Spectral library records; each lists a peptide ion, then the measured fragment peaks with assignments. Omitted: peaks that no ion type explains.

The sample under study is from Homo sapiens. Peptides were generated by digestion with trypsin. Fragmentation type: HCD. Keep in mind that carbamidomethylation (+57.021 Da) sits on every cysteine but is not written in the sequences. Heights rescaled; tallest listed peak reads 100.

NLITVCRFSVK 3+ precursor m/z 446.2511
120.081	26	Imm-F
129.102	58	y_1-H2O
130.086	39	y_1-NH3
147.113	50	y_1
173.128	27	TV-CO internal
183.113	29	TV-H2O internal
187.144	51	IT-CO internal
200.139	100	a_2
201.123	21	TV internal
215.139	25	IT internal
228.134	21	b_2
246.183	8	y_2
398.710	14	y_6²⁺
448.243	22	y_7²⁺
498.767	89	y_8²⁺
555.309	54	y_9²⁺
796.411	26	y_6
895.480	24	y_7
996.526	22	y_8
Estimated probability: 99%

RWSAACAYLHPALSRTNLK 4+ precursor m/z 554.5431
110.071	89	Imm-H
129.102	23	y_1-H2O
130.086	17	y_1-NH3
133.043	49	Imm-C(cam)
136.075	73	Imm-Y
147.112	20	y_1
223.155	13	LH-CO internal
235.120	10	HP internal
251.150	31	LH internal
379.556	11	y_10³⁺
414.213	18	YLH internal
430.219	17	b_3
500.300	100	y_9²⁺
501.253	46	b_4
544.300	17	a_5
559.824	32	y_10-H2O²⁺
568.829	53	y_10²⁺
572.293	66	b_5
625.370	15	y_11²⁺
652.659	14	b_17³⁺
706.903	31	y_12²⁺
732.322	22	b_6
742.422	32	y_13²⁺
775.362	13	a_7
803.360	50	b_7
822.436	13	y_14²⁺
902.539	15	y_8
966.420	27	b_8
999.592	94	y_9
1051.513	13	a_9
1079.503	26	b_9
Estimated probability: 99%

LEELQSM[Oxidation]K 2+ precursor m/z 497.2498
101.071	32	Imm-Q
102.055	25	Imm-E
129.102	100	y_1-H2O
130.086	35	y_1-NH3
147.113	66	y_1
215.139	49	a_2
243.134	30	b_2
381.179	14	y_3
687.370	22	y_6-CH4SO
751.368	18	y_6
880.398	16	y_7
Estimated probability: 99%

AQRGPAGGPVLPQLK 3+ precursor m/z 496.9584
101.071	10	Imm-Q
127.087	18	GP-CO internal
129.102	27	y_1-H2O
130.086	15	y_1-NH3
147.113	21	y_1
155.081	15	GP internal
169.133	35	PV-CO internal
197.128	19	PV internal
226.118	28	PQ internal
260.196	15	y_2
339.204	15	LPQ internal
348.183	10	b_8²⁺
396.709	13	b_9²⁺
397.760	28	y_7²⁺
413.225	8	b_4
485.308	100	y_4
581.314	12	b_6
598.392	42	y_5
638.337	18	b_7
667.363	16	a_8
695.357	79	b_8
697.459	23	y_6
794.512	15	y_7
863.481	8	a_10
891.477	15	b_10
Estimated probability: 99%